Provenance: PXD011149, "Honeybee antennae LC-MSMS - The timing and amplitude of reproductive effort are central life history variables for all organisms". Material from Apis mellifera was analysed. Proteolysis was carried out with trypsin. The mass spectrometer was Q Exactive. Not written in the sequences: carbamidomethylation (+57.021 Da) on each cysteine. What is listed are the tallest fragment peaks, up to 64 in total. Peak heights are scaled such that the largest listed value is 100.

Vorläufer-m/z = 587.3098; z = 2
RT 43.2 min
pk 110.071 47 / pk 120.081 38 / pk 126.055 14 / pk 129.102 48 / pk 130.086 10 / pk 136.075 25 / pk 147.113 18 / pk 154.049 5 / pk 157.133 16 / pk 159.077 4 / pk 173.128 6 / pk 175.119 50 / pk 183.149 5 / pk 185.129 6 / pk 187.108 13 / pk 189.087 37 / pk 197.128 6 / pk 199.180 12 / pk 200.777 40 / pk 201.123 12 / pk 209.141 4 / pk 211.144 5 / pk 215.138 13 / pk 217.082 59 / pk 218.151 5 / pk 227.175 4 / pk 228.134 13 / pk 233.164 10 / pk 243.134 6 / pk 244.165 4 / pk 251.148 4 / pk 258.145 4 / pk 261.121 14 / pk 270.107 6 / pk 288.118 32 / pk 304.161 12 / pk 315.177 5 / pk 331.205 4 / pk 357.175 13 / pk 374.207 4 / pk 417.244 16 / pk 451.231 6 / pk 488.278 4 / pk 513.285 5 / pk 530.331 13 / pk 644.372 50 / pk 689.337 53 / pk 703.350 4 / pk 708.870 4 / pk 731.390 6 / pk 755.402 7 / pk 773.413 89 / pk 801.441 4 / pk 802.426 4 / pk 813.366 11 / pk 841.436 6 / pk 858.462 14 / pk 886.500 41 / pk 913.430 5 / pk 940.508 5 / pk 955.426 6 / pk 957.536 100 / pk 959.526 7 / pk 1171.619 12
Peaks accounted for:
| m/z | ion |
|---|---|
| 957.536 | y8 |
| 773.413 | y6 |
| 217.082 | b2 |
| 644.372 | y5 |
| 175.119 | y1 |
| 886.500 | y7 |
| 189.087 | a2 |
| 288.118 | b3 |
| 157.133 | int AL-CO |
| 417.244 | y3 |
| 530.331 | y4 |
| 228.134 | int NL |
| 357.175 | int LEN |
| 215.138 | int LE-CO |
| 199.180 | int LI-CO |
| 304.161 | y2 |
| 755.402 | y6-H2O |
| 270.107 | b3-H2O |
| 185.129 | int AL |
| 243.134 | int LE |
| 940.508 | y8-NH3 |
| 227.175 | int LI |
Sequences that fit: {"SEALENLIER": "confident, 99%"}
Chemical formula: C49H84N14O19 | Theoretical neutral mass: 1172.6037 Da | Precursor error: +1.1 ppm | Matched intensity: 54% | Backbone bonds with an ion: 8 of 9 | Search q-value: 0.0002